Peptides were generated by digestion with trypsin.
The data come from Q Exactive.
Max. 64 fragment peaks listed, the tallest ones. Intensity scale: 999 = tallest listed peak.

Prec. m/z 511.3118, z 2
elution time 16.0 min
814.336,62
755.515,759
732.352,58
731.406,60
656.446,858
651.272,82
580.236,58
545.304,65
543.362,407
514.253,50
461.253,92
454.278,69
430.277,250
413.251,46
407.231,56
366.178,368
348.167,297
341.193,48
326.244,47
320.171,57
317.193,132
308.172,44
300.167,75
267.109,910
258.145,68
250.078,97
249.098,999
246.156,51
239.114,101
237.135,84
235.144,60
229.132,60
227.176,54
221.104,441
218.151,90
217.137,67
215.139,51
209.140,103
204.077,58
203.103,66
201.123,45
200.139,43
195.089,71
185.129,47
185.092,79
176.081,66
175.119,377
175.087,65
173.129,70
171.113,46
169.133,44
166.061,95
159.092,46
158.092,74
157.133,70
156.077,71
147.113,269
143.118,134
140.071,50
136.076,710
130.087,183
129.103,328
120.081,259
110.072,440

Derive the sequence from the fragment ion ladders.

The precursor appears at m/z 511.3118 with charge 2+; its neutral mass is 1020.609 Da.

y ions in order from the C-terminus, measured from water plus a proton (19.018):
y1 175.119: +156.101 = R
y2 246.156: +71.037 = A
y3 317.193: +71.037 = A
y4 430.277: +113.084 = L/I
y5 543.362: +113.085 = L/I
y6 656.446: +113.084 = L/I
y7 755.515: +99.069 = V
Subtract the last y ion from the whole peptide (MH+): 266.10 = possibly E + H

b ladder as read from the N-terminus, with a proton (1.007) as the base:
b2 267.109: +266.102 = possibly E + H
b3 366.178: +99.069 = V

What the steps support is [266.102 Da]VLLLAAR; they leave the rest open. Leu and Ile weigh the same, so both are written L.

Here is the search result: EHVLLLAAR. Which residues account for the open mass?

Gap 266.102 -> EH (266.102)
Total: 1020.608 Da calculated, 1020.609 Da from the precursor.

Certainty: 0.99
Marked peaks: 249.098 [b2-H2O], 267.109 [b2], 656.446 [y6], 755.515 [y7], 110.072 [H immonium], 543.362 [y5], 175.119 [y1], 366.178 [b3], 348.167 [b3-H2O], 430.277 [y4], 317.193 [y3], 209.140 [int HV-CO], 239.114 [a2], 461.253 [b4-H2O], 237.135 [int HV], 300.167 [y3-NH3], 158.092 [y1-NH3], 157.133 [int LA-CO], 229.132 [y2-NH3], 227.176 [int LL], 246.156 [y2], 185.129 [int LA], 326.244 [int VLL], 413.251 [y4-NH3]